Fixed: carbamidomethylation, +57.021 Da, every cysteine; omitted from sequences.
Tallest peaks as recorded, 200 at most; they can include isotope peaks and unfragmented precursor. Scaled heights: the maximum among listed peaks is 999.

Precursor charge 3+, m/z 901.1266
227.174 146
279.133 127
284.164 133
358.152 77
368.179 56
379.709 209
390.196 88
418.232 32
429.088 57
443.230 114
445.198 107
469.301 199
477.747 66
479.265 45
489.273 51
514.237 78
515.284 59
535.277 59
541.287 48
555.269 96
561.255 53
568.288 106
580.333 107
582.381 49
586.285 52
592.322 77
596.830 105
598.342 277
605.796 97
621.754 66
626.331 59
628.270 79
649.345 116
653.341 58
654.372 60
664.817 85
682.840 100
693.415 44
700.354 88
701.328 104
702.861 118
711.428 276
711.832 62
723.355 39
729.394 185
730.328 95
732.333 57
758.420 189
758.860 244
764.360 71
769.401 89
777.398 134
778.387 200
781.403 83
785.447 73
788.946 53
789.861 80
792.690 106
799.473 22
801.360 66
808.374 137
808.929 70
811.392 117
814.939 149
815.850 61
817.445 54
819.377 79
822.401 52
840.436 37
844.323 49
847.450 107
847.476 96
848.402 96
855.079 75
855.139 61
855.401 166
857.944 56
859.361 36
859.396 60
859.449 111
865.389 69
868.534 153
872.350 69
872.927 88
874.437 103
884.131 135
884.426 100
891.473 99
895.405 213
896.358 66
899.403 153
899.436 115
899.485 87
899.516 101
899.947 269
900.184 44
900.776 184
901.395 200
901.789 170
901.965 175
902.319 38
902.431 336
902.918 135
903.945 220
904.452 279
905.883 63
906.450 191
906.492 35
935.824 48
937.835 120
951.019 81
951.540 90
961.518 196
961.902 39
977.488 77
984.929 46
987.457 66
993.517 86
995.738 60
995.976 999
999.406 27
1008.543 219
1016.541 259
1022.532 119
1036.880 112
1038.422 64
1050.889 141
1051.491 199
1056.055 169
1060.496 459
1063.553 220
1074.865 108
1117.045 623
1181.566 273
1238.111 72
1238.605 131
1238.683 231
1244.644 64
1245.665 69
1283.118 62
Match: LLLELEPESDPVWHYLNVQNHR (confidence 0.60) / anything else (confidence 0.40)
Measured neutral mass: 2700.358 Da
Identified fragments: 653.341 y5, 995.976 y16^2+, 1060.496 y17^2+, 1117.045 y18^2+, 1181.566 y19^2+, 1238.111 y20^2+, 227.174 b2, 469.301 b4, 582.381 b5, 711.428 b6, 987.457 y16-17^2+, 1051.491 y17-18^2+, 693.415 b6-18, 1238.605 y20^2+ iso1

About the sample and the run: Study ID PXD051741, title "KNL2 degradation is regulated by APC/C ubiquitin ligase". The sample was prepared from Arabidopsis thaliana. Experimental condition: extract: IgG bead affinity purification, in-gel tryptic digest. The protease here was trypsin. MS instrument: maXis.